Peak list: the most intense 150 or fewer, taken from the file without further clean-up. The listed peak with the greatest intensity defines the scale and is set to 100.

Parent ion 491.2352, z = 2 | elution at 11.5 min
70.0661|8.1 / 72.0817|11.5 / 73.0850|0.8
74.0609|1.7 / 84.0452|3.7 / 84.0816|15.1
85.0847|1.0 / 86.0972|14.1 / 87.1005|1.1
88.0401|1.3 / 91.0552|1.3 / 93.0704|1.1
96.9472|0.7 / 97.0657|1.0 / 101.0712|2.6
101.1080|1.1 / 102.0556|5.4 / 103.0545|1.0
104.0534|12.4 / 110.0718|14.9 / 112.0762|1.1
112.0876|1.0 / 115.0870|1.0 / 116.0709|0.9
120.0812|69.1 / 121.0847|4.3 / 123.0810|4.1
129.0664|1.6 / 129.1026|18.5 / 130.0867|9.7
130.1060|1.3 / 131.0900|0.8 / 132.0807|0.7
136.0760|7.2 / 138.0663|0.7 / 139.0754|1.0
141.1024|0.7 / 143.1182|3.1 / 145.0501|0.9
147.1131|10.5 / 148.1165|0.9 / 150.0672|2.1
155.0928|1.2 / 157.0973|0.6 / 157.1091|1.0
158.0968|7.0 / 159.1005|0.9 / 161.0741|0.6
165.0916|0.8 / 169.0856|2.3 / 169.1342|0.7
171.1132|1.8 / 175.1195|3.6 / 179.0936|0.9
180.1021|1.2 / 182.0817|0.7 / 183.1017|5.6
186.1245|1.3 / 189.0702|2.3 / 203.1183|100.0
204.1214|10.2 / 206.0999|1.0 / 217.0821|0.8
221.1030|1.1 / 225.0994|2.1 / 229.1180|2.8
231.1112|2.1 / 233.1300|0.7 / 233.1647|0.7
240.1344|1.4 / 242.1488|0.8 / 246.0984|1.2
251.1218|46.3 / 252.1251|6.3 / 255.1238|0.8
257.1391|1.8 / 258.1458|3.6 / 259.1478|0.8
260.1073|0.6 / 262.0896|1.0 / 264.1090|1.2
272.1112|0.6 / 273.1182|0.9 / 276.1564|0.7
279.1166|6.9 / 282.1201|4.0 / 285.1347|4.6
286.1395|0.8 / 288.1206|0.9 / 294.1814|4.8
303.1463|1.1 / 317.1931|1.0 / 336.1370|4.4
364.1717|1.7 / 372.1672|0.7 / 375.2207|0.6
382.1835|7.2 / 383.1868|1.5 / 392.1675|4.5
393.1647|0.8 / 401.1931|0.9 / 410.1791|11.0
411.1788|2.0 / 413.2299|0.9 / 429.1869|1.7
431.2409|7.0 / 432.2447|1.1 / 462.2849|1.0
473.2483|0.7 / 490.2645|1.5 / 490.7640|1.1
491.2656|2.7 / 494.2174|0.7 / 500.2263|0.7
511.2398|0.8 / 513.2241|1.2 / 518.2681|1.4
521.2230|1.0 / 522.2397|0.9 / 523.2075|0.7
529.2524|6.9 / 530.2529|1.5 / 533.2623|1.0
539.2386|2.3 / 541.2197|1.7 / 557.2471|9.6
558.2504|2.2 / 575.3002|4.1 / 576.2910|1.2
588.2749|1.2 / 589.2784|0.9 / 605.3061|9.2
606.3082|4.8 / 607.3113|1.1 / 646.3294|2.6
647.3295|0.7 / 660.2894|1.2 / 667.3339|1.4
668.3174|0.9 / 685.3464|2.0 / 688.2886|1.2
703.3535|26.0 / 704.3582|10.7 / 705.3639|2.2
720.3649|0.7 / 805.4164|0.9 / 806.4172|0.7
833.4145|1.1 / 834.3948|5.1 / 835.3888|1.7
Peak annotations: Imm-F 120.0812, a2 251.1218, y7 703.3535, y1-H2O 129.1026, Imm-K-NH3 84.0816, Imm-H 110.0718, Imm-M 104.0534, y7 M+1 704.3582, y1 147.1131, y1-NH3 130.0867, y3 431.2409, b2 279.1166, a2 M+1 252.1251, y8 834.3948, y2 294.1814, internal HF 285.1347, b3 336.1370, Imm-F M+1 121.0847, y5 575.3002, internal GSH 282.1201, y6 646.3294, internal GA-CO 101.0712, internal MG 189.0702, y7 M+2 705.3639, internal SH 225.0994, y7-H2O 685.3464, internal HF-CO 257.1391, internal GSHF 429.1869, internal GA 129.0664, y4 518.2681, y1-H2O M+1 130.1060, b7 688.2886, a7 660.2894, internal GSH-H2O 264.1090, Imm-K 101.1080, y3 M+1 432.2447, Imm-K-NH3 M+1 85.0847, internal GAGS 273.1182, y1 M+1 148.1165, y3-H2O 413.2299, y1-NH3 M+1 131.0900, internal HF M+1 286.1395, y6 M+1 647.3295, internal SHF 372.1672, internal MG-CO 161.0741, internal MGA 260.1073
Call: FMGAGSHFK
Conf.: confident, 99%
Close rivals: none close
Elemental formula: C45H64N12O11S
Theoretical neutral mass: 980.4538 Da
Precursor mass error: +2.1 ppm
Matched intensity: 49%
Protein match: Urate oxidase N-terminal domain-containing protein (NITMOv2_4065, A0A0K2GHX6)
Location: 187-195
Measured neutral mass: 980.456 Da
Specificity: one end was not made by the enzyme
Stretches of unproven order: none

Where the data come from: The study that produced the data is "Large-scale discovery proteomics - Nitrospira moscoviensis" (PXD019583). Sample origin: Nitrospira moscoviensis. Recorded for this sample: strain: M-1; genome: NZ_CP011801.1; material: cells; medium: NOB mineral salts medium with nitrite; setting: membrane bioreactor, steady state; extract: membrane protein fraction (DDM solubilised). Digestion protease: trypsin. Instrument = Q Exactive.